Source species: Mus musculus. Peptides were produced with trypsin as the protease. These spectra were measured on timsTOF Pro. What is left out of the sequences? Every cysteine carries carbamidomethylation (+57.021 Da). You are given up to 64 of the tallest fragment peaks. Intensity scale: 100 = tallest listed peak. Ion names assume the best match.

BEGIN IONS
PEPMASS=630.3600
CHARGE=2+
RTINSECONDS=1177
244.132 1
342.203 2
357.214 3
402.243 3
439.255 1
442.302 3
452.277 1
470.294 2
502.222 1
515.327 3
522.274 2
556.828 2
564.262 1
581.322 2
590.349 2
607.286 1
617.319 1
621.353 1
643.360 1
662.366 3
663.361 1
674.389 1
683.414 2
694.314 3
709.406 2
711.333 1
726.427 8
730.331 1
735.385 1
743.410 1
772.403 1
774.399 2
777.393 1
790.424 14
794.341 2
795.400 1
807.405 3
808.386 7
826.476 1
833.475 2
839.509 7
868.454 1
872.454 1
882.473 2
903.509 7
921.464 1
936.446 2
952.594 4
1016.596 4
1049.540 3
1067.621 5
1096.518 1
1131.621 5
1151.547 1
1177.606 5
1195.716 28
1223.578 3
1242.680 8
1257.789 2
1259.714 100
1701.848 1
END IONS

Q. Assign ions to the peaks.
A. 402.243 = y3; 515.327 = y4; 662.366 = y5; 790.424 = y6; 903.509 = y7; 1016.596 = y8; 1131.621 = y9; 244.132 = b2; 357.214 = b3; 470.294 = b4; 726.427 = y6-CH4SO; 839.509 = y7-CH4SO; 952.594 = y8-CH4SO; 1067.621 = y9-CH4SO; 581.322 = b5-NH3; 442.302 = a4; 621.353 = precursor-H2O^2; 1259.714 = precursor

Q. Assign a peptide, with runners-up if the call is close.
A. KDLIQM[+15.9949]LVQR (near certain, 99%)

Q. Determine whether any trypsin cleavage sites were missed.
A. Missed cleavage count: 1; located after K1.